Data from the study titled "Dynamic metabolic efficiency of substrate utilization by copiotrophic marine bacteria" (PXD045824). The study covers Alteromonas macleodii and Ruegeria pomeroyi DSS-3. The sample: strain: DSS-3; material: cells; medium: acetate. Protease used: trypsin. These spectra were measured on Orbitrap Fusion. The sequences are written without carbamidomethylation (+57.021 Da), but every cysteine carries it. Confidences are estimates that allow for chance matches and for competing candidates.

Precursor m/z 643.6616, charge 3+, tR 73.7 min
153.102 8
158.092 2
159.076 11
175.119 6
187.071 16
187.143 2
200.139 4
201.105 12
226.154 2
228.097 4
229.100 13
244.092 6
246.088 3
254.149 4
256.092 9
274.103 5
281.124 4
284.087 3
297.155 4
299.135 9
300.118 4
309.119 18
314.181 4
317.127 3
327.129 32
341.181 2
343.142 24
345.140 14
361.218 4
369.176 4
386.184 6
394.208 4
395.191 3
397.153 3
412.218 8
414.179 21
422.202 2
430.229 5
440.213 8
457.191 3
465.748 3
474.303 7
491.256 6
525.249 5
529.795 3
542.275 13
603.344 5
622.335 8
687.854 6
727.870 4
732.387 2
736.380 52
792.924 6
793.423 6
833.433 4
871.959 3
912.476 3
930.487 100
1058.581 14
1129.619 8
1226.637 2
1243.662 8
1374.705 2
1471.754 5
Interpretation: ADGTIPMNAKPTEEISVR
Chance of being right: 99%
Other candidates: -
Mods: none; Formula: C81H137N23O29S; Theoretical neutral mass: 1927.9673 Da; Intensity explained: 81%; Backbone bonds with an ion: 15 of 17; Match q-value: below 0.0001; Protein match: Cobaltochelatase subunit CobS (SPO2853, Q5LPJ5); Position in protein: 2-19
Labelled peaks: y(1)-NH3 158.092, a(2) 159.076, y(1) 175.119, b(2) 187.071, internal AK 200.139, internal PM-CO 201.105, internal KP 226.154, internal PM 229.100, b(3) 244.092, internal MN 246.088, internal DGT-H2O 256.092, internal DGT 274.103, internal NAK 314.181, internal MNA 317.127, b(4)-H2O 327.129, internal PMN 343.142, b(4) 345.140, y(3) 361.218, internal PMNA 414.179, b(5)-H2O 440.213, internal PTEE 457.191, y(8)++ 465.748, y(4) 474.303, y(9)++ 529.795, internal PMNAK 542.275, y(5) 603.344, y(11)++ 622.335, y(12)++ 687.854, y(13)-NH3++ 727.870, y(6) 732.387, y(13)++ 736.380, y(14)++ 792.924, y(14)++ isotope 793.423, y(7) 833.433, y(16)++ 871.959, y(8)-H2O 912.476, y(8) 930.487, y(9) 1058.581, y(10) 1129.619, y(11)-NH3 1226.637, y(11) 1243.662, y(12) 1374.705, y(13) 1471.754